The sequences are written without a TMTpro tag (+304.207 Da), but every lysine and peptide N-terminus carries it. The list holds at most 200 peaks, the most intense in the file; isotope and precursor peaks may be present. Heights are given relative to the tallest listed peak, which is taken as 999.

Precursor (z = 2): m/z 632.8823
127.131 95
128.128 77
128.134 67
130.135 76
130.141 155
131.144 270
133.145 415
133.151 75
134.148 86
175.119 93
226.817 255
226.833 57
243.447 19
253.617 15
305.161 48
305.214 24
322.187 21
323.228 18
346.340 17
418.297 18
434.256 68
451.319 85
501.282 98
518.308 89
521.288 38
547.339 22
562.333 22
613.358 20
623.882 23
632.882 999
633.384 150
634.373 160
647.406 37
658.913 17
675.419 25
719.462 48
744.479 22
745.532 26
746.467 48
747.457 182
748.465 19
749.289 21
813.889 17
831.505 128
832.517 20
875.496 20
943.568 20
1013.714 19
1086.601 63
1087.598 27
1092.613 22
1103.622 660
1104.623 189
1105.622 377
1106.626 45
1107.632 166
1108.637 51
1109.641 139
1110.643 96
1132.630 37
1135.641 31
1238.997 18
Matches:
* ESLIPVFR - very strong
Modifications: only the fixed ones; Formula: C53[13C]7H98N12[15N]2O15; Calculated monoisotopic mass: 1263.7512 Da; Precursor mass error: -0.9 ppm; Matched intensity: 54%; Bonds covered: 5 of 7; Protein match: Spermidine synthase (Bd0615, Q6MQ67); Location: 78-85; Species: Bdellovibrio bacteriovorus; Order taken from the database: P5-V6
Peak identities:
reporter 127.131
reporter 128.128
reporter 128.134
reporter 130.135
reporter 130.141
reporter 131.144
reporter 133.145
reporter 133.151
reporter 134.148
y1 175.119
y2-NH3 305.161
whole tag 305.214
y2 322.187
b1 434.256
y4-NH3 501.282
y4 518.308
b2 521.288
prec-H2O++ 623.882
prec++ 632.882
prec++ iso1 633.384
a4 719.462
y6 744.479
b4 747.457
b4 iso1 748.465
y7 831.505
b6 943.568

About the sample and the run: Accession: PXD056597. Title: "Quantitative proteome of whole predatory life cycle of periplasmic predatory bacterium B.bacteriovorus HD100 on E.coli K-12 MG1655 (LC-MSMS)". Sample: Bdellovibrio bacteriovorus HD100. The sample: strain: HD100 and K-12 MG1655; material: cell pellet; genotype: wild type; medium: Ca/HEPES buffer. The protease used was trypsin. Recorded on Orbitrap Fusion Lumos.